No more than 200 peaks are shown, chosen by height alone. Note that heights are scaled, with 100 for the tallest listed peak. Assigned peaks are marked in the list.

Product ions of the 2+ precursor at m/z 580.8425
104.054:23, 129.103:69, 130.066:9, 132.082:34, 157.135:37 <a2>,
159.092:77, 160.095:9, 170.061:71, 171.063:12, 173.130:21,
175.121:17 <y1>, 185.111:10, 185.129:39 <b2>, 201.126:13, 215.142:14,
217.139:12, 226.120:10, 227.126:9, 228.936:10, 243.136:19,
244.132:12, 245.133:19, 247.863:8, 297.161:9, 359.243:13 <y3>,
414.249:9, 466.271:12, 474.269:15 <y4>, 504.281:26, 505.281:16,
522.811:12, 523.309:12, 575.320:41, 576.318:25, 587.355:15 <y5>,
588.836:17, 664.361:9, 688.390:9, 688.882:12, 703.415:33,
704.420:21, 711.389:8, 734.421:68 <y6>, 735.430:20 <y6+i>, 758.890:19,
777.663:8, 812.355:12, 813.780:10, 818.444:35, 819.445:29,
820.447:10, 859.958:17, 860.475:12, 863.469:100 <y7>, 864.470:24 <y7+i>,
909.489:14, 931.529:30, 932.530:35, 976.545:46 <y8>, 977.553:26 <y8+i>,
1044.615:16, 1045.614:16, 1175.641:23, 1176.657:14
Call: ALIEFLDALR, probability 99%
Modified residues: none | Molecular formula: C54H89N13O15 | Precursor error: +8.9 ppm | Matched intensity: 29% | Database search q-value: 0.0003 | Protein: DNA 3'-5' helicase (C3Y92_16885, A0A4P6HNJ3) | Residues the ladder does not order: A1-L2, A8-L9
Another precursor seems to contribute: WADKVGGDISIMLLDKASLER [z=4] - 504.281 = y4, 575.320 = y5, 703.415 = y6, 818.444 = y7, 931.529 = y8, 1044.615 = y9

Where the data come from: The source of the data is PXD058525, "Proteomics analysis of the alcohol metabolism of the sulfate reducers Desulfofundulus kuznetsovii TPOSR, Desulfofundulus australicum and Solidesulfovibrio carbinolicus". Recorded for this sample: material: cells; genotype: wild type; treatment: electron donor: ethanol; dose: 20 mM; medium: sulfate basal medium with cobalt and vitamin B12; time: mid-exponential phase. Protein cleavage by trypsin. MS instrument: Orbitrap Exploris 480 | fragmentation: HCD.